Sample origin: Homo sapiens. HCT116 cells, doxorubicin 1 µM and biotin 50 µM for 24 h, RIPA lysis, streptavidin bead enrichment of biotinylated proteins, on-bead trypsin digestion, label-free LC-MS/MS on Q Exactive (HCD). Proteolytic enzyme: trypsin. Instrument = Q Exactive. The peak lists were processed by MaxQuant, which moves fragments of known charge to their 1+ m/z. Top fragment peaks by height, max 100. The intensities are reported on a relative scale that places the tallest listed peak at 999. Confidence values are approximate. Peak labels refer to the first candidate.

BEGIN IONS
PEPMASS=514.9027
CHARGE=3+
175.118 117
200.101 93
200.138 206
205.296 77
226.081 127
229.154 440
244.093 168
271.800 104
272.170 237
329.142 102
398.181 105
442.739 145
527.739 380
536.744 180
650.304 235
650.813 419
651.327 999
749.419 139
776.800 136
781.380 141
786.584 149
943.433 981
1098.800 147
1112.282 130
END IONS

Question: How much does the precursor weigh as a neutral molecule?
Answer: 1541.686 Da; that is (m/z − 1.00728) times 3.

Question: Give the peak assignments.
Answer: 175.118 = y1 | 272.170 = y2 | 651.327 = y5 | 943.433 = y7 | 536.744 = y8^2 | 650.304 = y10^2 | 244.093 = b2 | 527.739 = y8-18^2 | 226.081 = b2-18

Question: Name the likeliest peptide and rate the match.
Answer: DQNIEYEHQNPR (prob. 0.99)

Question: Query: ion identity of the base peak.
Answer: The peak at m/z 651.327 comes from y5, that is, the last 5 residues (HQNPR), charge 1+.